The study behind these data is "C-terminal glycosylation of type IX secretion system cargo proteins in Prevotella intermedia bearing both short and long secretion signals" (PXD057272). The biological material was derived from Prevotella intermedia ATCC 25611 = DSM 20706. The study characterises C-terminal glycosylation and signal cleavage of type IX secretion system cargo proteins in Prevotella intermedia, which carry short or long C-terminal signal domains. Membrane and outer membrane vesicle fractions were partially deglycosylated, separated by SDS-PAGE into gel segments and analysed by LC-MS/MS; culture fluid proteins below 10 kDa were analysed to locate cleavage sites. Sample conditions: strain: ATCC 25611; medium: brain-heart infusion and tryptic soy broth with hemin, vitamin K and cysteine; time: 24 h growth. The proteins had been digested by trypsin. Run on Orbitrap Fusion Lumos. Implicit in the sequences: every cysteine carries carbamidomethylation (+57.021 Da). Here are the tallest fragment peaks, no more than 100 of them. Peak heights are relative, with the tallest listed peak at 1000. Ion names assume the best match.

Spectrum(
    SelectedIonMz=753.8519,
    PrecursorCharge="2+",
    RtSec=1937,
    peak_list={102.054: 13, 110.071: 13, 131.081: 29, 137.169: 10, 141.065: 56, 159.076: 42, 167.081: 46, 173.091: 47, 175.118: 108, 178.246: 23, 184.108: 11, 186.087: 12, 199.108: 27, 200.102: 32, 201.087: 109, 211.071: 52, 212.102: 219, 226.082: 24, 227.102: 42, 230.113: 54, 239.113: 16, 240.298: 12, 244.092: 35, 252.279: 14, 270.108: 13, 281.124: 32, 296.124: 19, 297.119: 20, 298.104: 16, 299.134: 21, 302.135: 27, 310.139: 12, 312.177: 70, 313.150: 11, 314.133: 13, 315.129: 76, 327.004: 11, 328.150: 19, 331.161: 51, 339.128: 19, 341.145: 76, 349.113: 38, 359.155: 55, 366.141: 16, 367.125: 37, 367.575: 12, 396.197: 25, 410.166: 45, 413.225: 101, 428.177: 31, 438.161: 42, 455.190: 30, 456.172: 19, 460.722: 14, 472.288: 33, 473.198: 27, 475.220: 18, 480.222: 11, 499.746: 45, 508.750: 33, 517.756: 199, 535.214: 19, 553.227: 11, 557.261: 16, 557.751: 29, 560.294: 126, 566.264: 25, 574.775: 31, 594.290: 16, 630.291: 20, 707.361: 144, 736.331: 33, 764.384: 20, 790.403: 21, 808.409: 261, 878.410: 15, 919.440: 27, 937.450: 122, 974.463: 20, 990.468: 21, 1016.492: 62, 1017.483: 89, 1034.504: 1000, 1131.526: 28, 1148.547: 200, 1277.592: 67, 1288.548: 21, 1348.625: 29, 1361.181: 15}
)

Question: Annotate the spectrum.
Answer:
mz,ion
102.05,E immonium
110.07,H immonium
131.08,a2
141.07,b2-H2O
159.08,b2
173.09,internal TA
175.12,y1
199.11,internal PE-CO
201.09,internal AE
212.10,b3-H2O
226.08,internal EN-H2O
227.10,internal PE
230.11,b3
239.11,internal TH
244.09,internal EN
297.12,internal AEN-H2O
302.14,internal TAE
310.14,internal PET-H2O
312.18,y2
315.13,internal AEN
328.15,internal PET
331.16,a4
341.15,b4-H2O
359.16,b4
396.20,y3-NH3
413.23,y3
455.19,b5-H2O
456.17,b5-NH3
473.20,b5
475.22,internal PETF
508.75,y8-H2O++
517.76,y8++
553.23,b6-NH3
560.29,y4
566.26,y9-NH3++
574.78,y9++
630.29,y10-H2O++
707.36,y5
790.40,y6-H2O
808.41,y6
919.44,y7-H2O
937.45,y7
1016.49,y8-H2O
1017.48,y8-NH3
1034.50,y8
1131.53,y9-NH3
1148.55,y9
1277.59,y10
1348.63,y11

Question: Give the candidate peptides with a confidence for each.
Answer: GTAENPETFFTHR
Match confidence: confident
Other possibilities: -